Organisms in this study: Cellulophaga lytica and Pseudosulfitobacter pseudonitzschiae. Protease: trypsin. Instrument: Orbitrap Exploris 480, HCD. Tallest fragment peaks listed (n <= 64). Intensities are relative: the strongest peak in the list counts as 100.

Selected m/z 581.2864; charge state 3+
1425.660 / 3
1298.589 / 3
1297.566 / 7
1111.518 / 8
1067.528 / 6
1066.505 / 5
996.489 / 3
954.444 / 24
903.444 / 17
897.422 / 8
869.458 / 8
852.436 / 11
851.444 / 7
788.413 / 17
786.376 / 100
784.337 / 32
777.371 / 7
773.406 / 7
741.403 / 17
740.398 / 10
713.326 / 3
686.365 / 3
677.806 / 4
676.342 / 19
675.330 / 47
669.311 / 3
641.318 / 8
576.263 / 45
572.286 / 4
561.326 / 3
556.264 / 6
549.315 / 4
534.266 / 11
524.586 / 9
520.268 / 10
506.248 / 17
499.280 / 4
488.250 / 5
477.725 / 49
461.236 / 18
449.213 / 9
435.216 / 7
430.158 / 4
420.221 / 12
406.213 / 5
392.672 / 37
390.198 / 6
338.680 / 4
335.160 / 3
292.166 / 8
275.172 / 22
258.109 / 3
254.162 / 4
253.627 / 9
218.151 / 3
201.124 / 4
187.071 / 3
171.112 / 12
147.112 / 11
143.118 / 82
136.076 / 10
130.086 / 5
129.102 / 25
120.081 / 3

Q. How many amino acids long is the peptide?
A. It contains 16 residues.

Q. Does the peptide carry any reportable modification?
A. No, there is none to report.

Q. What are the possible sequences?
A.
1. GIPRHDYDIVDADGAK - good, 90%

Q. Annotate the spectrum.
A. 129.102 -> y1-H2O | 130.086 -> y1-NH3 | 136.076 -> Y immonium | 143.118 -> a2 | 147.112 -> y1 | 171.112 -> b2 | 187.071 -> internal-DA | 201.124 -> y2-NH3 | 218.151 -> y2 | 254.162 -> internal-PR | 275.172 -> y3 | 338.680 -> b6++ | 390.198 -> y4 | 461.236 -> y5 | 477.725 -> b8++ | 506.248 -> internal-PRHD | 524.586 -> y14+++ | 534.266 -> b9++ | 561.326 -> b5 | 576.263 -> y6 | 641.318 -> b11++ | 669.311 -> internal-PRHDY | 675.330 -> y7 | 777.371 -> y14-H2O++ | 784.337 -> internal-PRHDYD | 786.376 -> y14++ | 788.413 -> y8 | 903.444 -> y9 | 954.444 -> b8 | 1066.505 -> y10 | 1067.528 -> b9